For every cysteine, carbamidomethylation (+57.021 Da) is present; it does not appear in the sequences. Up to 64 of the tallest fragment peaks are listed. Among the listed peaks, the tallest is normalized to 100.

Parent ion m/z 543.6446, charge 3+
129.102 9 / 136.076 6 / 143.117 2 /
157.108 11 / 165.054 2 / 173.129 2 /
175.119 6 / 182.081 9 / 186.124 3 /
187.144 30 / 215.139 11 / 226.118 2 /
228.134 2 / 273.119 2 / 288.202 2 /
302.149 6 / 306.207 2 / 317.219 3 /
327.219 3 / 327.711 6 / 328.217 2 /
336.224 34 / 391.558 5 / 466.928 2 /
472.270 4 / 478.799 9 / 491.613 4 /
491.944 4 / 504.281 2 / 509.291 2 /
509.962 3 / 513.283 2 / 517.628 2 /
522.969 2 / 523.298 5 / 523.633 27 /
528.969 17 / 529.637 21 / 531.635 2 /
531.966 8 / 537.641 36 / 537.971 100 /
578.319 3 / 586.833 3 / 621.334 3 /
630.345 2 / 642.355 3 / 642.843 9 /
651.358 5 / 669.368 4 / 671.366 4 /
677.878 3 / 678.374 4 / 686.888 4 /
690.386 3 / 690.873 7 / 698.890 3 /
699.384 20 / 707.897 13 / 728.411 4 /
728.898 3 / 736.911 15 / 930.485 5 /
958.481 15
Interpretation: TLLESEREARRLR
Confidence in the match: 99%
PTMs: none | Precursor mass error: +0.1 ppm | Share of listed intensity explained: 62% | Backbone bonds with an ion: 8 of 12 | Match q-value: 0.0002 | Source protein: Small ribosomal subunit protein eS28 (RPS28, P62857) | Residues: 57-69 | Measured neutral mass: 1627.912 Da
Peak assignments: 537.971 is prec-NH3+++; 537.641 is prec-H2O+++; 336.224 is y5++; 187.144 is a2; 699.384 is y11-NH3++; 958.481 is b8; 707.897 is y11++; 157.108 is y1-H2O; 215.139 is b2; 478.799 is y7++; 642.843 is y10-NH3++; 175.119 is y1; 327.711 is y5-NH3++; 651.358 is y10++; 930.485 is a8; 671.366 is b11++; 472.270 is y11+++; 509.962 is y12+++; 642.355 is y10-H2O++; 578.319 is y9-NH3++; 698.890 is y11-H2O++; 586.833 is y9++; 288.202 is y2; 328.217 is b3

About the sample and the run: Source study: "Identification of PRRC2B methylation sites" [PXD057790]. Biological source: Homo sapiens. Sample conditions: strain: HEK 293T; extract: chymotrypsin digest. Peptides were generated by digestion with chymotrypsin. Spectra were acquired by HCD fragmentation; the instrument was Q Exactive.